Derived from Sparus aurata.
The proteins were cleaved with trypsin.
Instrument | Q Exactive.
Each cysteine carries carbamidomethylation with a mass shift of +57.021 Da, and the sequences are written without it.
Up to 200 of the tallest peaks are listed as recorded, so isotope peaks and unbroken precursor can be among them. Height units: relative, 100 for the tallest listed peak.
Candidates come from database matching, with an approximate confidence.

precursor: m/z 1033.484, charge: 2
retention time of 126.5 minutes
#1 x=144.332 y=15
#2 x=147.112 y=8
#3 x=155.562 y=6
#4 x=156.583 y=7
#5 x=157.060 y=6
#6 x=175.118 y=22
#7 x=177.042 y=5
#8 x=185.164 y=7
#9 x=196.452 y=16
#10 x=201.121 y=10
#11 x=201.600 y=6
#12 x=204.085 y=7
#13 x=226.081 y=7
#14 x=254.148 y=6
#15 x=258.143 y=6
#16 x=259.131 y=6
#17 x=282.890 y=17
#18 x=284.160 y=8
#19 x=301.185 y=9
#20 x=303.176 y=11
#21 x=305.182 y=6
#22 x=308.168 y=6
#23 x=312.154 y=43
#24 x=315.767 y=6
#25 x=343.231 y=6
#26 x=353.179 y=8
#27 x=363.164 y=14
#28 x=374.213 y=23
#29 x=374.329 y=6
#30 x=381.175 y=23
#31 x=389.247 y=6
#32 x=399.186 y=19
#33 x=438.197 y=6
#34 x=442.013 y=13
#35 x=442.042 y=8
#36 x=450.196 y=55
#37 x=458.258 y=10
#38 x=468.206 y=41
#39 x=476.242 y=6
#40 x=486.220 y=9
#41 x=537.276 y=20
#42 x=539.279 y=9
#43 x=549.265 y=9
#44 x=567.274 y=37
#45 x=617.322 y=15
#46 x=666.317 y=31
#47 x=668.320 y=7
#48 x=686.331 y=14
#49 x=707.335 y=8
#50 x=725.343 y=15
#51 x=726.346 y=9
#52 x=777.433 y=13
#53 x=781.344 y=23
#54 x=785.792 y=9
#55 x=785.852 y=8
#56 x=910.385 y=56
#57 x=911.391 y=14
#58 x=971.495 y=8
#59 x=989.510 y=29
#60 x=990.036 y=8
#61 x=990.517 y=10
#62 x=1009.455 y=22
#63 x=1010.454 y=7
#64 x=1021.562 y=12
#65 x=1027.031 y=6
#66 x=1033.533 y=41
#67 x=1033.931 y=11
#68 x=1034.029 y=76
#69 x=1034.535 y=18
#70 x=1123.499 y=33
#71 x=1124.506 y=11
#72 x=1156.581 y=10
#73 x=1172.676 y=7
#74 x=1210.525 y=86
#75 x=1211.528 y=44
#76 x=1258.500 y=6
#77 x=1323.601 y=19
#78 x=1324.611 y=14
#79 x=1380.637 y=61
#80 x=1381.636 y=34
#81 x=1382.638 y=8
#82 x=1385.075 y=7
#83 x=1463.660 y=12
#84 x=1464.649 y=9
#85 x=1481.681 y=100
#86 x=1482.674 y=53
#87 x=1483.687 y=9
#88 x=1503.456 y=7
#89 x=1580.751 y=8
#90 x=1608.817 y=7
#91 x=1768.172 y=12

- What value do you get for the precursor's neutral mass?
  The value is 2064.953 Da, the product of (m/z − 1.00728) and 2.

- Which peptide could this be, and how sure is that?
  #1 (pyro)-QLSSSVTGLSNVEDEYAQR 99%

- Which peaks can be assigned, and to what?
  175.118 y1+ | 303.176 y2+ | 374.213 y3+ | 537.276 y4+ | 666.317 y5+ | 781.344 y6+ | 910.385 y7+ | 1009.455 y8+ | 1123.499 y9+ | 1210.525 y10+ | 1323.601 y11+ | 1380.637 y12+ | 1481.681 y13+ | 1580.751 y14+ | 312.154 b3+ | 399.186 b4+ | 486.220 b5+ | 686.331 b7+ | 1156.581 b12+ | 1463.660 y13-H2O+ | 381.175 b4-H2O+ | 468.206 b5-H2O+ | 567.274 b6-H2O+ | 668.320 b7-H2O+ | 725.343 b8-H2O+ | 284.160 a3+ | 201.121 internal LS | 258.143 internal VTG | 363.164 internal YAQ | 726.346 b8-H2O+ 13C | 911.391 y7+ 13C | 1010.454 y8+ 13C | 1124.506 y9+ 13C | 1211.528 y10+ 13C | 1324.611 y11+ 13C | 1381.636 y12+ 13C | 1382.638 y12+ 13C2 | 1482.674 y13+ 13C | 1483.687 y13+ 13C2